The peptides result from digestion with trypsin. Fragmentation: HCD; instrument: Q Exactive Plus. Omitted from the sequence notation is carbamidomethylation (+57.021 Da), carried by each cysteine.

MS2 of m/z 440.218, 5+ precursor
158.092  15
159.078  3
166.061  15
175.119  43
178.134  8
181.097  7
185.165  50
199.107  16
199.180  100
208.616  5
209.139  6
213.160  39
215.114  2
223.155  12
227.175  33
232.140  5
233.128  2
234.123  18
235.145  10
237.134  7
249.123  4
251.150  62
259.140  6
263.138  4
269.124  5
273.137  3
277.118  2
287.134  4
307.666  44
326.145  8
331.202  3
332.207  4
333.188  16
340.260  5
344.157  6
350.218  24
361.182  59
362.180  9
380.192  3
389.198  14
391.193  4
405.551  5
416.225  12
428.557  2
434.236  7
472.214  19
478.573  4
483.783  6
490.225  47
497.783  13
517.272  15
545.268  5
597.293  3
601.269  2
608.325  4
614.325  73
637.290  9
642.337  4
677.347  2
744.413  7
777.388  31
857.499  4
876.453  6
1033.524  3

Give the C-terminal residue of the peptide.
R (arginine).

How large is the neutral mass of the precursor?
Neutral mass: 2196.054 Da; formula: (m/z − 1.00728) × 5.

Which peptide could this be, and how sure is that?
  LHVLSHGLHYGSCVFEGER - confident

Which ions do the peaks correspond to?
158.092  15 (y1-NH3)
159.078  3 (unassigned)
166.061  15 (unassigned)
175.119  43 (y1)
178.134  8 (unassigned)
181.097  7 (y3^2+)
185.165  50 (unassigned)
199.107  16 (unassigned)
199.180  100 (unassigned)
208.616  5 (unassigned)
209.139  6 (unassigned)
213.160  39 (unassigned)
215.114  2 (unassigned)
223.155  12 (a2)
227.175  33 (unassigned)
232.140  5 (unassigned)
233.128  2 (unassigned)
234.123  18 (unassigned)
235.145  10 (unassigned)
237.134  7 (unassigned)
249.123  4 (unassigned)
251.150  62 (b2)
259.140  6 (unassigned)
263.138  4 (unassigned)
269.124  5 (unassigned)
273.137  3 (unassigned)
277.118  2 (unassigned)
287.134  4 (y2-NH3)
307.666  44 (unassigned)
326.145  8 (unassigned)
331.202  3 (unassigned)
332.207  4 (b3-H2O)
333.188  16 (unassigned)
340.260  5 (unassigned)
344.157  6 (y3-NH3)
350.218  24 (b3)
361.182  59 (y3)
362.180  9 (unassigned)
380.192  3 (unassigned)
389.198  14 (unassigned)
391.193  4 (unassigned)
405.551  5 (b11^3+)
416.225  12 (unassigned)
428.557  2 (unassigned)
434.236  7 (unassigned)
472.214  19 (y4-H2O)
478.573  4 (unassigned)
483.783  6 (unassigned)
490.225  47 (y4)
497.783  13 (b9^2+)
517.272  15 (unassigned)
545.268  5 (unassigned)
597.293  3 (unassigned)
601.269  2 (unassigned)
608.325  4 (unassigned)
614.325  73 (unassigned)
637.290  9 (y5)
642.337  4 (b12-H2O^2+)
677.347  2 (unassigned)
744.413  7 (b7)
777.388  31 (unassigned)
857.499  4 (b8)
876.453  6 (unassigned)
1033.524  3 (unassigned)

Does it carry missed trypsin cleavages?
No missed sites.